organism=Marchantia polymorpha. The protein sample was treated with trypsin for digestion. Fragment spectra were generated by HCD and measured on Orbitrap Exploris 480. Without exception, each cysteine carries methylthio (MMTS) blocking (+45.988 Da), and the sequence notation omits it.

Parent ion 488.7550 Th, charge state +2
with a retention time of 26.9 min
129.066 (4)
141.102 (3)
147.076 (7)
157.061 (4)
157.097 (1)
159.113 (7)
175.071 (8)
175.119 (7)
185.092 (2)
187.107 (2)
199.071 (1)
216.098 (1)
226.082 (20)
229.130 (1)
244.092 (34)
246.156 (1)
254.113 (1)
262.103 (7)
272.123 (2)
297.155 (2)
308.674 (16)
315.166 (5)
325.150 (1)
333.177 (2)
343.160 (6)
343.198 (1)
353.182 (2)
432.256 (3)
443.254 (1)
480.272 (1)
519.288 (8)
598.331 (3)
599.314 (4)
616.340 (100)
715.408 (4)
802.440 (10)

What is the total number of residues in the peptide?
10 residues in total.

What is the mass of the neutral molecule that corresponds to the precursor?
Result 975.495 Da; calc: (m/z − 1.00728) × 2.

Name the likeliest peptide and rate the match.
SSSVPSSVAR
Probability: 0.99

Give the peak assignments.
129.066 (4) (unassigned)
141.102 (3) (unassigned)
147.076 (7) (a2+)
157.061 (4) (b2-H2O+)
157.097 (1) (int PS-CO)
159.113 (7) (int SV-CO)
175.071 (8) (b2+)
175.119 (7) (y1+)
185.092 (2) (int PS)
187.107 (2) (int SV)
199.071 (1) (unassigned)
216.098 (1) (unassigned)
226.082 (20) (unassigned)
229.130 (1) (y2-NH3+)
244.092 (34) (b3-H2O+)
246.156 (1) (y2+)
254.113 (1) (int PSS-H2O)
262.103 (7) (b3+)
272.123 (2) (int PSS)
297.155 (2) (unassigned)
308.674 (16) (y6++)
315.166 (5) (unassigned)
325.150 (1) (unassigned)
333.177 (2) (unassigned)
343.160 (6) (b4-H2O+)
343.198 (1) (unassigned)
353.182 (2) (unassigned)
432.256 (3) (y4+)
443.254 (1) (unassigned)
480.272 (1) (unassigned)
519.288 (8) (y5+)
598.331 (3) (y6-H2O+)
599.314 (4) (y6-NH3+)
616.340 (100) (y6+)
715.408 (4) (y7+)
802.440 (10) (y8+)

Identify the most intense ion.
m/z 616.340 is labelled y6+, which refers to the last 6 residues (PSSVAR), charge 1+.

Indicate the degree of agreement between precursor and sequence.
The theoretical m/z is 488.7565, which gives an error of -3.1 ppm.

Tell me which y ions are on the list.
y1, y2, y4, y5, y6, y7 and y8.